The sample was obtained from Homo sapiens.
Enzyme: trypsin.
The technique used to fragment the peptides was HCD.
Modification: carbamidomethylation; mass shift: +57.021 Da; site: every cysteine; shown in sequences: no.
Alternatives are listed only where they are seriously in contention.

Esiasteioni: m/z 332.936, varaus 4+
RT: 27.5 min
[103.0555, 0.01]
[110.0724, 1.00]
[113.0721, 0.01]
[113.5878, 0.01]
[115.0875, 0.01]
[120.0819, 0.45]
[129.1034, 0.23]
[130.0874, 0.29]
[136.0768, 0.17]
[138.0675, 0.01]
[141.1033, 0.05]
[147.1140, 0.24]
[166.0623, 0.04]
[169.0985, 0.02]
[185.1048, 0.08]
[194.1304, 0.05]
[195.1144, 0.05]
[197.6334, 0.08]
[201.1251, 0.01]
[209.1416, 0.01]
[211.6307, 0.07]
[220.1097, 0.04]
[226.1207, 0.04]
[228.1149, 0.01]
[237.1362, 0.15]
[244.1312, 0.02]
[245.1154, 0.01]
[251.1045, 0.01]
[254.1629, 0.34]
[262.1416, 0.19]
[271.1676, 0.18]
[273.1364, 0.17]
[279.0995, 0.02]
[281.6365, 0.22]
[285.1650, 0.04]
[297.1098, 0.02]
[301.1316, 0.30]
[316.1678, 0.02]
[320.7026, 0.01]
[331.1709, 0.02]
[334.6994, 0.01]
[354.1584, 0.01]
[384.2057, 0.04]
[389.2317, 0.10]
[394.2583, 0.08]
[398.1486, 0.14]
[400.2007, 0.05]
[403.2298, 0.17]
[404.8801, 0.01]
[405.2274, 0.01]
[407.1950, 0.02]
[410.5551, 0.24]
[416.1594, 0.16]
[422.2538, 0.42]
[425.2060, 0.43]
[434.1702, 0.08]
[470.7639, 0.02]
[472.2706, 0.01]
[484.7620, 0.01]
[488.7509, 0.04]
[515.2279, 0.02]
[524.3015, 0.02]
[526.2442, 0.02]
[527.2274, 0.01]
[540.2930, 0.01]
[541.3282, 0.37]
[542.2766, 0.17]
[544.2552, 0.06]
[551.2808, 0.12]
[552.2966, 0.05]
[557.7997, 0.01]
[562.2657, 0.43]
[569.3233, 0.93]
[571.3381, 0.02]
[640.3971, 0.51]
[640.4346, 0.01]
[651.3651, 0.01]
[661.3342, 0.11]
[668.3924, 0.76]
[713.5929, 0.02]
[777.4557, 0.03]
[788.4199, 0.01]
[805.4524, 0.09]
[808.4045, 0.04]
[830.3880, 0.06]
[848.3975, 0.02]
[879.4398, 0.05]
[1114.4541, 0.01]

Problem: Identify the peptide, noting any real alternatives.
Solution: VPRPAFVHYDK
Estimated confidence: confident
Lower-ranked matches: nothing close

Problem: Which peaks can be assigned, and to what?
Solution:
110.0724  immonium H
569.3233  internal-PRPAF
668.3924  b6
640.3971  a6
120.0819  immonium F
425.2060  y3
562.2657  y4
422.2538  internal-PRPA
254.1629  internal-PR
301.1316  internal-HY
130.0874  y1-NH3
147.1140  y1
410.5551  y10^3+
129.1034  y1-H2O
281.6365  y4^2+
262.1416  y2
273.1364  internal-HY-CO
136.0768  immonium Y
416.1594  internal-HYD
237.1362  internal-VH
661.3342  y5
544.2552  y4-H2O
400.2007  internal-VHY
552.2966  internal-PAFVH
879.4398  y7
141.1033  internal-PA-CO
384.2057  internal-FVH
488.7509  y8^2+
808.4045  y6
169.0985  internal-PA
331.1709  y5^2+
316.1678  internal-PAF
515.2279  internal-VHYD
244.1312  y2-H2O
279.0995  internal-YD
407.1950  y3-H2O
334.6994  b6^2+
651.3651  b6-NH3
251.1045  internal-YD-CO
209.1416  internal-VH-CO
472.2706  internal-RPAF
557.7997  y9-H2O^2+
245.1154  y2-NH3

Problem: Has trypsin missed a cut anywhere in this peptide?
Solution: There are none.

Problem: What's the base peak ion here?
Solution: m/z 110.0724 represents immonium H, namely the immonium ion of histidine.

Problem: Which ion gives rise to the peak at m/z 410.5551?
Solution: You are looking at y10^3+ at m/z 410.5551, which corresponds to the last 10 residues (PRPAFVHYDK), charge 3+.

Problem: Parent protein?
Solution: Proline-, glutamic acid- and leucine-rich protein 1 (PELP1, Q8IZL8), residues 760 to 770.